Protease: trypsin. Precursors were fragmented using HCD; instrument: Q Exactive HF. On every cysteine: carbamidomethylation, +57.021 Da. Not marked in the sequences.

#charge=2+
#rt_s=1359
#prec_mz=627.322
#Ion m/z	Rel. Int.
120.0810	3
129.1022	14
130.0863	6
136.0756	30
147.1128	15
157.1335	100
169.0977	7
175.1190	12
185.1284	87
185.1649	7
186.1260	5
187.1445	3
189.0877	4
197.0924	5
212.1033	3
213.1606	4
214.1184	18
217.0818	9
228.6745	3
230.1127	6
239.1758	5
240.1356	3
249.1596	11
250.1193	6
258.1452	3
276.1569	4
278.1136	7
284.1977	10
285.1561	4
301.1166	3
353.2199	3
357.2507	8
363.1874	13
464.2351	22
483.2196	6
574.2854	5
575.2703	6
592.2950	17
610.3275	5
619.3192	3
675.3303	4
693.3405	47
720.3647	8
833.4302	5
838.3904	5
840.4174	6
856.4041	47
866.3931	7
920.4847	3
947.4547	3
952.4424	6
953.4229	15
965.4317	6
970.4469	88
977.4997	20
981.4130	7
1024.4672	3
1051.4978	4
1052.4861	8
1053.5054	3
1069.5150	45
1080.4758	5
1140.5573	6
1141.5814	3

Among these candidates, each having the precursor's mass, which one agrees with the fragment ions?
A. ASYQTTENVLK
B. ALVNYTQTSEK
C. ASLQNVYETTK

ALVNYTQTSEK, listed as B. Series b and y, matched ions: 1 for A, 11 for B and 1 for C.

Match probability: 99%
Identified fragments:
m/z 147.1128: y(1) +K
m/z 276.1569: y(2) +E
m/z 363.1874: y(3) +S
m/z 464.2351: y(4) +T
m/z 592.2950: y(5) +Q
m/z 693.3405: y(6) +T
m/z 856.4041: y(7) +Y
m/z 970.4469: y(8) +N
m/z 1069.5150: y(9) +V
m/z 185.1284: b(2) +AL
m/z 284.1977: b(3) +V
m/z 129.1022: y(1)-H2O
m/z 130.0863: y(1)-NH3
m/z 258.1452: y(2)-H2O
m/z 574.2854: y(5)-H2O
m/z 575.2703: y(5)-NH3
m/z 675.3303: y(6)-H2O
m/z 838.3904: y(7)-H2O
m/z 952.4424: y(8)-H2O
m/z 953.4229: y(8)-NH3
m/z 1051.4978: y(9)-H2O
m/z 1052.4861: y(9)-NH3
m/z 157.1335: a(2)
m/z 185.1649: internal LV-CO
m/z 189.0877: internal TS
m/z 212.1033: internal TQ-H2O
m/z 213.1606: internal LV
m/z 214.1184: internal VN
m/z 217.0818: internal SE
m/z 230.1127: internal TQ
m/z 250.1193: internal NY-CO
m/z 278.1136: internal NY
m/z 136.0756: imm(Y)